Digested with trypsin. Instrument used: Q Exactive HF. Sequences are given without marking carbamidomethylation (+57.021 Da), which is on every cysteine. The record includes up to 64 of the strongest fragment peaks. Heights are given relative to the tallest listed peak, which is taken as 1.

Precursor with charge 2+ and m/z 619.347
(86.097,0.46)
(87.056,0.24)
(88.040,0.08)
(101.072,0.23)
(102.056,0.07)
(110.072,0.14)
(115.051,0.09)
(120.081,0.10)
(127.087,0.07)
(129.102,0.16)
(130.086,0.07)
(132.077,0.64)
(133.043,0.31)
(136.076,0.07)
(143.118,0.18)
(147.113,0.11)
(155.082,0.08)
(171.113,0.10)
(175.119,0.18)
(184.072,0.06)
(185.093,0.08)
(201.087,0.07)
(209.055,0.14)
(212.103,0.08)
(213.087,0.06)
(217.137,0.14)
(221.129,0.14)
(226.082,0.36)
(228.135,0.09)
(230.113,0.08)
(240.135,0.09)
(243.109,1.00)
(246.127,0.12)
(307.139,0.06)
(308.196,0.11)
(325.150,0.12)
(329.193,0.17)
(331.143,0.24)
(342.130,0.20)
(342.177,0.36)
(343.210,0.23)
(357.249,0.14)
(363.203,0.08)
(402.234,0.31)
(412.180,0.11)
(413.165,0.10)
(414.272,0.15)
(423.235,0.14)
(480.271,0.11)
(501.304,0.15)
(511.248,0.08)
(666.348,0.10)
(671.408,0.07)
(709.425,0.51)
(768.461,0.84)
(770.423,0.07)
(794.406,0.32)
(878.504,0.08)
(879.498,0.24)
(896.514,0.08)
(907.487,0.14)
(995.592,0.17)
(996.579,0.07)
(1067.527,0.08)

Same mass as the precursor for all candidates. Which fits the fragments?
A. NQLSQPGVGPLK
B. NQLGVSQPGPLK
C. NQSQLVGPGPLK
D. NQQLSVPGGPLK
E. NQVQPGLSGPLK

E

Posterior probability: 99%
Peak annotations: 86.097 (imm(L/I)) | 87.056 (a1) | 101.072 (imm(Q)) | 127.087 (PG-CO internal) | 129.102 (y1-H2O) | 130.086 (y1-NH3) | 143.118 (GL-CO internal) | 147.113 (y1) | 155.082 (PG internal) | 171.113 (GL internal) | 226.082 (b2-NH3) | 228.135 (QV internal) | 243.109 (b2) | 325.150 (b3-NH3) | 342.177 (b3) | 357.249 (y3) | 414.272 (y4) | 501.304 (y5) | 671.408 (y7) | 768.461 (y8) | 878.504 (y9-H2O) | 879.498 (y9-NH3) | 896.514 (y9) | 995.592 (y10)